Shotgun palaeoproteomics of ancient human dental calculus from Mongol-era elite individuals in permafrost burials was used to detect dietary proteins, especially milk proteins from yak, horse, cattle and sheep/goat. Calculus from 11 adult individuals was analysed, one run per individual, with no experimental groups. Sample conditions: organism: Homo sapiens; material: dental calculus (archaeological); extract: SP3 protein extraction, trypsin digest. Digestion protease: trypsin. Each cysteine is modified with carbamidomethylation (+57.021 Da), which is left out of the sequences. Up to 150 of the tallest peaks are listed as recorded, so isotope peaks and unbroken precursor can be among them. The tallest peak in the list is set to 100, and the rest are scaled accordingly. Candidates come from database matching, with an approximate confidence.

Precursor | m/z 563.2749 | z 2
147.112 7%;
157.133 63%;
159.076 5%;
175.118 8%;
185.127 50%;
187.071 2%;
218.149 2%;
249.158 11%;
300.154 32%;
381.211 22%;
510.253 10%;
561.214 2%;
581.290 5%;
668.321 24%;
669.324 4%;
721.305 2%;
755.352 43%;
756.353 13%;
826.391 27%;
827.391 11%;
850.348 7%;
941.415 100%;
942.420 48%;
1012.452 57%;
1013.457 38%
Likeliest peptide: IADASSAEYAK - very strong
Elemental formula: C48H76N12O19
Precursor mass error: +0.2 ppm
Intensity explained: 95%
Observed mass: 1124.535 Da
Order taken from the database: none
Fragment annotation:
147.112 → y1
157.133 → a2
159.076 → internal AS
185.127 → b2
187.071 → internal AD
218.149 → y2
300.154 → b3
381.211 → y3
510.253 → y4
581.290 → y5
668.321 → y6
669.324 → y6 isotope
755.352 → y7
756.353 → y7 isotope
826.391 → y8
827.391 → y8 isotope
941.415 → y9
942.420 → y9 isotope
1012.452 → y10
1013.457 → y10 isotope